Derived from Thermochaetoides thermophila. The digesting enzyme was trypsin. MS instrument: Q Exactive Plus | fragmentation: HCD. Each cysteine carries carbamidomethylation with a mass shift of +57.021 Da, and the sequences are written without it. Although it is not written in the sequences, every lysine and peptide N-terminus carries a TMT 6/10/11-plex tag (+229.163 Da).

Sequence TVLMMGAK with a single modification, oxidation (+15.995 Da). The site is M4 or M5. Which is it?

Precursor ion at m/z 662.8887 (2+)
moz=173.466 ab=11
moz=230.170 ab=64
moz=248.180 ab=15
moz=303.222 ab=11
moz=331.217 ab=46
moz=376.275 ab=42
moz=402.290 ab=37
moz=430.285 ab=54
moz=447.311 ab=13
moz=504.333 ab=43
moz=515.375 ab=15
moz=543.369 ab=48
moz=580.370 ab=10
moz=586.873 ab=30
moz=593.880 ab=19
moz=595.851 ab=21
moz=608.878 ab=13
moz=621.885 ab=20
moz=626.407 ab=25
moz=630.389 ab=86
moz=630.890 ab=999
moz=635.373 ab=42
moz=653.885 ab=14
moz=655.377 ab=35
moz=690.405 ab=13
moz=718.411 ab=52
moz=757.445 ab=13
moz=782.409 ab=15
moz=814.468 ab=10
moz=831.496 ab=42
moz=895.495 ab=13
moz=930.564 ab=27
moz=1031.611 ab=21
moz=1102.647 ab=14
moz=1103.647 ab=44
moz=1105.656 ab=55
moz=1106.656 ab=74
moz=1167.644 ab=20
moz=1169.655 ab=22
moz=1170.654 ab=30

The modification is placed on M4, which gives TVLM(+15.99)MGAK. The fragment evidence, y4 at 635.373 and b4 at 690.405, agrees with M4 but not with M5.

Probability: 0.99
Ions assigned:
- parent-CH4SO++, 630.890
- whole tag, 230.170
- b2, 430.285
- y5-CH4SO, 718.411
- b3, 543.369
- b1, 331.217
- y3, 504.333
- y1, 376.275
- y4, 635.373
- y6-CH4SO, 831.496
- a2, 402.290
- y7-CH4SO, 930.564
- b4-CH4SO, 626.407
- a3, 515.375
- y5, 782.409
- parent-H2O++, 653.885
- y6, 895.495
- b4, 690.405
- b5-CH4SO, 757.445
- y2, 447.311
- a1, 303.222
- b6-CH4SO, 814.468